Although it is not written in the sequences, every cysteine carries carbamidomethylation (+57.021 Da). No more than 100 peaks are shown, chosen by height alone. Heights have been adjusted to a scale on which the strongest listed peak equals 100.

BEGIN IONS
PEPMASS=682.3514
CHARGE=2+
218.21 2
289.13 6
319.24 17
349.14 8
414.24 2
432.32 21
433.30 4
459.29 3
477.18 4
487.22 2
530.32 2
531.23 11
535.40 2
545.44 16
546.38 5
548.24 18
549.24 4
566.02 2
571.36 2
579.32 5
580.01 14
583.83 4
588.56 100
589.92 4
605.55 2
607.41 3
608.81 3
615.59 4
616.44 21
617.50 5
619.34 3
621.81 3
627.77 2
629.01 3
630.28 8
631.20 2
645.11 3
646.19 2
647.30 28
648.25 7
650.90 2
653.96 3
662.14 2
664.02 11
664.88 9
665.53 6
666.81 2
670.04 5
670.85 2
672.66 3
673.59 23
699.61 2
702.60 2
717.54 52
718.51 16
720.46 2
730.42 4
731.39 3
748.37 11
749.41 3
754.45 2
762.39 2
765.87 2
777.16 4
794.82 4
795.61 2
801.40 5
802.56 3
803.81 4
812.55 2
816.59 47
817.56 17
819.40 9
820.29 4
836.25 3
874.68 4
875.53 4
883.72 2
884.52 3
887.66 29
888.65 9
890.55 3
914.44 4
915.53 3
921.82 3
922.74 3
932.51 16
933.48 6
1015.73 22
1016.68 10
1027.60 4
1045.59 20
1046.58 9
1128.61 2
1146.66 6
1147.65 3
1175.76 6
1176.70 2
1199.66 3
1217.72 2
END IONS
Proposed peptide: GMCQAVTALLTAK
Est. probability: 0.99
PTMs: only the fixed ones | Molecular formula: C57H102N16O18S2 | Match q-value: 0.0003 | From protein: FAD-binding FR-type domain-containing protein (CHLRE_01g000350v5, A0A2K3E4N1) | Residues: 396-408 | Protein's organism: Chlamydomonas reinhardtii | Observed mass: 1362.688 Da
Identified fragments: 218.21 is y2+, 319.24 is y3+, 349.14 is b3+, 432.32 is y4+, 433.30 is y4+ isotope, 459.29 is b4-H2O+, 477.18 is b4+, 530.32 is b5-H2O+, 531.23 is b5-NH3+, 545.44 is y5+, 546.38 is y5+ isotope, 548.24 is b5+, 549.24 is b5+ isotope, 588.56 is y11++, 616.44 is y6+, 617.50 is y6+ isotope, 619.34 is a6+, 630.28 is b6-NH3+, 631.20 is b6-NH3+ isotope, 647.30 is b6+, 648.25 is b6+ isotope, 673.59 is parent-H2O++, 717.54 is y7+, 718.51 is y7+ isotope, 730.42 is b7-H2O+, 748.37 is b7+, 749.41 is b7+ isotope, 801.40 is b8-H2O+, 802.56 is b8-H2O+ isotope, 816.59 is y8+, 817.56 is y8+ isotope, 819.40 is b8+, 820.29 is b8+ isotope, 887.66 is y9+, 888.65 is y9+ isotope, 914.44 is b9-H2O+, 932.51 is b9+, 933.48 is b9+ isotope, 1015.73 is y10+, 1016.68 is y10+ isotope, 1027.60 is b10-H2O+, 1045.59 is b10+, 1046.58 is b10+ isotope, 1128.61 is b11-H2O+, 1146.66 is b11+, 1147.65 is b11+ isotope, 1175.76 is y11+, 1176.70 is y11+ isotope, 1199.66 is b12-H2O+, 1217.72 is b12+

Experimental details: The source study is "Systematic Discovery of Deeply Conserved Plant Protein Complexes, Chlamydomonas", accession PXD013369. Organism of origin: Chlamydomonas reinhardtii. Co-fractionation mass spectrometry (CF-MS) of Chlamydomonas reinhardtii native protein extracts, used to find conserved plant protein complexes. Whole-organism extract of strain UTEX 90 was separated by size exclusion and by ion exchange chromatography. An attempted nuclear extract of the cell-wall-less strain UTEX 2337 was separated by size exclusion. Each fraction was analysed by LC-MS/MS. Sample conditions: run type: fraction series; strain: UTEX 2337 (cell wall-less); material: whole cells; extract: nuclear extract (CelLytic PN kit); method: size exclusion fractionation (BioSep-SEC-s4000), Orbitrap Fusion; fraction: 34. Digestion of the proteins employed trypsin. Expect fragment mass errors of up to 0.5 m/z.